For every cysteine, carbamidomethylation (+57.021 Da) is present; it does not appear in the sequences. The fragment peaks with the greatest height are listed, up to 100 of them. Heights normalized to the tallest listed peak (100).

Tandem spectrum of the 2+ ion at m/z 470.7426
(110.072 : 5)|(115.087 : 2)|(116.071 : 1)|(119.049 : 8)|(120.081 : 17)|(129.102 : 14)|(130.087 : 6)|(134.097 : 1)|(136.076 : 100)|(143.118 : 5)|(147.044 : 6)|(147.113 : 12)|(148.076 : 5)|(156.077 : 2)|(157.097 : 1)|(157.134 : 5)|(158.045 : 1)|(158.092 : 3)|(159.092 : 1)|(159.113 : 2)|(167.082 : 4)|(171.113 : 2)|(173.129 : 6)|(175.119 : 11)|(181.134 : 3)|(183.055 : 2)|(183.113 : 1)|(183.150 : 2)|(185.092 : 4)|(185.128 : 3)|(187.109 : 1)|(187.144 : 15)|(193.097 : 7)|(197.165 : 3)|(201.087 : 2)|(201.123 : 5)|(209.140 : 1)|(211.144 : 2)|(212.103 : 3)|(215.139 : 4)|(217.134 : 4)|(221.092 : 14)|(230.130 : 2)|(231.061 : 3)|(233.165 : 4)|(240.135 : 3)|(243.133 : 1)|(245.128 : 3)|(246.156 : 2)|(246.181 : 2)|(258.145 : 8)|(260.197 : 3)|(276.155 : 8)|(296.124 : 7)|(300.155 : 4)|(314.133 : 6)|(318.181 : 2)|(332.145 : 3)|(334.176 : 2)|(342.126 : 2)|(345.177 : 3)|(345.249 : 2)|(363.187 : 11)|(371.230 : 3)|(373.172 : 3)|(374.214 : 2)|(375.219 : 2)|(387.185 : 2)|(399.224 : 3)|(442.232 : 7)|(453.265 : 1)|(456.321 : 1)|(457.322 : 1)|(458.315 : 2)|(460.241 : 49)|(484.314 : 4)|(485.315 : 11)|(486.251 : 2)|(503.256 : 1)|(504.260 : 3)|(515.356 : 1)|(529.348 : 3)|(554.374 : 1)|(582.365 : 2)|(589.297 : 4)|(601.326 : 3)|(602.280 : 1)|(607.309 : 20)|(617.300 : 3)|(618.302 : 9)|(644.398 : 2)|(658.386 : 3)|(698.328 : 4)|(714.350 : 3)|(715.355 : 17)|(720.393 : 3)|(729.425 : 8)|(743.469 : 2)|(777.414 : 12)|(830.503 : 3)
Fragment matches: y1+ +K 147.113; y2+ +E 276.155; y3+ +S 363.187; y4+ +P 460.241; y5+ +F 607.309; y6+ +I 720.393; y7+ +G 777.414; b2+ +YG 221.092; b3+ +I 334.176; y1-H2O+ 129.102; y1-NH3+ 130.087; y2-H2O+ 258.145; y3-H2O+ 345.177; y4-H2O+ 442.232; y5-H2O+ 589.297; a2+ 193.097; GI-CO internal 143.118; PS-CO internal 157.097; PS-H2O internal 167.082; GI internal 171.113; PS internal 185.092; FP-CO internal 217.134; FP internal 245.128; PSE-H2O internal 296.124; PSE internal 314.133; GIF internal 318.181; imm(F) 120.081; imm(Y) 136.076
Proposed peptide: YGIFPSEK (confident)
Theoretical neutral mass: 939.4702 Da; Precursor error: +0.5 ppm; Share of listed intensity explained: 58%; Cleavages seen: 7 of 7; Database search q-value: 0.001; Observed mass: 939.471 Da; Stretches of unproven order: none

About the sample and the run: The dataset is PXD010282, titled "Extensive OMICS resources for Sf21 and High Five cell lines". The study covers Spodoptera frugiperda and Trichoplusia ni. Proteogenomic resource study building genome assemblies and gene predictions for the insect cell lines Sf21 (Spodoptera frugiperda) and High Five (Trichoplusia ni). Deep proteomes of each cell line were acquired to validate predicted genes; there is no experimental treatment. Recorded for this sample: strain: Sf21; material: cells; extract: tryptic peptides, high pH reversed-phase prefractionated; method: MaxQuant Andromeda peak list, HCD FTMS. Proteins were digested with trypsin. Note that fragments of known charge are reported as if singly charged.